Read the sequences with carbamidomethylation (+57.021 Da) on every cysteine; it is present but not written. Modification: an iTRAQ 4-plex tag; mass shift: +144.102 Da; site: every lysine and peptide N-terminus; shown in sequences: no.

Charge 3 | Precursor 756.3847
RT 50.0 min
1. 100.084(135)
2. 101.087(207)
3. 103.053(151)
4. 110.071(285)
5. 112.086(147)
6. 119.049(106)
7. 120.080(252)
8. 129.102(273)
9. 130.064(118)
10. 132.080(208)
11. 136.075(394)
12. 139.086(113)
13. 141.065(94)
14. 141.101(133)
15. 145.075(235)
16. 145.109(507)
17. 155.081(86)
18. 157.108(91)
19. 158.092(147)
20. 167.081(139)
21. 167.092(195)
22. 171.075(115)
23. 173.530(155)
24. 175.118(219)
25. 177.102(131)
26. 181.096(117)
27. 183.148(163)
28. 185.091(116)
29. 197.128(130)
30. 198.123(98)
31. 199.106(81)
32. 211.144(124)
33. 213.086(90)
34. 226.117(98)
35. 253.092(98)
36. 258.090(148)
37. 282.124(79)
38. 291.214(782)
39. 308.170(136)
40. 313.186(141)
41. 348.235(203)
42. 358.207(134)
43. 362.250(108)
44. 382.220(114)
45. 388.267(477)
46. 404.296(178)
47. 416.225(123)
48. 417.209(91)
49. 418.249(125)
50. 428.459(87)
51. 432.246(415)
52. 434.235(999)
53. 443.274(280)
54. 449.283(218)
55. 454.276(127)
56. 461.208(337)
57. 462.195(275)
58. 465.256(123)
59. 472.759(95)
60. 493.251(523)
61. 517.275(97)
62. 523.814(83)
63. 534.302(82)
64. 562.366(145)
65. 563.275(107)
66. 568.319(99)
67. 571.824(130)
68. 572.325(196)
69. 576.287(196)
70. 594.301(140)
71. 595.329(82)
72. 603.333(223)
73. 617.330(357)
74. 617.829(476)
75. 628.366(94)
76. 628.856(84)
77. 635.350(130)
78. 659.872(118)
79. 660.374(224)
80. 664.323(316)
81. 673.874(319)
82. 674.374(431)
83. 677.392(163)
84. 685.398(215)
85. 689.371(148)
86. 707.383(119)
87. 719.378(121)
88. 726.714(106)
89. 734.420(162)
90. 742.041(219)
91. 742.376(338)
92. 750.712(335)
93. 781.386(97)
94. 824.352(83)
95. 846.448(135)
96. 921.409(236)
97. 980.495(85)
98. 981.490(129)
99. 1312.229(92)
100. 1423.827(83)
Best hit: YGQTIRPICLPCTEGTTR (0.99)
Modifications: only the fixed ones; Chemical formula: C93[13C]3H159N28[15N]O30S2; Monoisotopic mass: 2266.1320 Da; Precursor error: +0.1 ppm; Bond coverage: 12 of 17; From protein: Complement factor B (CFB, P00751); Protein positions: 588-605; Species: Homo sapiens; Residues the ladder does not order: G2-Q3, P7-C9, G15-T17
Assignments: y1 at 175.118, y4 at 434.235, y5 at 563.275, y6 at 664.323, y7 at 824.352, y8 at 921.409, y8^2 at 461.208, y17^2 at 980.495, b1 at 308.170, b3 at 493.251, b4 at 594.301, b5 at 707.383, b6^2 at 432.246, b9^2 at 617.330, b10^2 at 673.874, y1-H2O at 157.108, y1-NH3 at 158.092, y4-H2O at 416.225, y4-NH3 at 417.209, b4-H2O at 576.287, b5-H2O at 689.371, b6-NH3 at 846.448, a3 at 465.256, p-NH3^3 at 750.712, imm(R-NH3) at 112.086, imm(Y) at 136.075, whole tag at 145.109, b9^2 13C at 617.829, b10^2 13C at 674.374

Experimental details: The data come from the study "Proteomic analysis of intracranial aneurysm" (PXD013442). organism=Homo sapiens. Experimental condition: material: brain vessel tissue; groups in itraq mix: control and three intracranial aneurysm subgroups (pooled). Digestion was done with trypsin. Instrument and fragmentation method: LTQ Orbitrap, HCD.